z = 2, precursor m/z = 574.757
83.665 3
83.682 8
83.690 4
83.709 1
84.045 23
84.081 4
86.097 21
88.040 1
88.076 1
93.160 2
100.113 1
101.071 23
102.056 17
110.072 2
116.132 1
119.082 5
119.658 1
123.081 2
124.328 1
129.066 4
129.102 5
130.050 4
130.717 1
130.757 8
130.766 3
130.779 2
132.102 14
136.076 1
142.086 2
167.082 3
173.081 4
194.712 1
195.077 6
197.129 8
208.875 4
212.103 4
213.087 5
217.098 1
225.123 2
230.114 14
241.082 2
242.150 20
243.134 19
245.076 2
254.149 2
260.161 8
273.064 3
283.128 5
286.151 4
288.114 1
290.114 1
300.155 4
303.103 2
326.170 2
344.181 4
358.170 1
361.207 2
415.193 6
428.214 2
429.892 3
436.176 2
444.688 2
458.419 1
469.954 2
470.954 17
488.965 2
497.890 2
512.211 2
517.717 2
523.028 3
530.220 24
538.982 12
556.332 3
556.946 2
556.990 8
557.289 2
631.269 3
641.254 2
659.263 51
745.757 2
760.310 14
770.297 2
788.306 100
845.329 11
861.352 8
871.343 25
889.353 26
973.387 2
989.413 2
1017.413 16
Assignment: REEDEETQL (99%)
Modified residues: none
Formula: C45H73N13O22
Calculated monoisotopic mass: 1147.4993 Da
Backbone bonds with an ion: 7 of 8
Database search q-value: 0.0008
Source protein: Protein FRG1 (FRG1, Q14331)
Order taken from the database: R1-E2
Identified fragments:
immonium E-H2O	84.05
immonium L/I	86.10
immonium D	88.04
immonium Q	101.07
immonium E	102.06
y(1)	132.10
internal TQ-H2O	212.10
internal TQ	230.11
y(2)-H2O	242.15
y(2)-NH3	243.13
internal ED	245.08
y(2)	260.16
b(2)	286.15
y(3)-NH3	344.18
y(3)	361.21
b(3)	415.19
b(7)-H2O++	436.18
b(4)-H2O	512.21
b(4)	530.22
a(5)	631.27
b(5)-H2O	641.25
b(5)	659.26
a(6)	760.31
b(6)-H2O	770.30
b(6)	788.31
b(7)-H2O	871.34
b(7)	889.35
a(8)	989.41
b(8)	1017.41

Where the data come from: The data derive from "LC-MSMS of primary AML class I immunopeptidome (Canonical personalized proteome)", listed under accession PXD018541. The sample was sourced from Homo sapiens. Conditions of this sample: material: leukemic blasts; clinical group: acute myeloid leukemia; extract: MHC class I peptides. Keep in mind that nobody digested this sample with a protease before measuring it. Acquired on Q Exactive HF.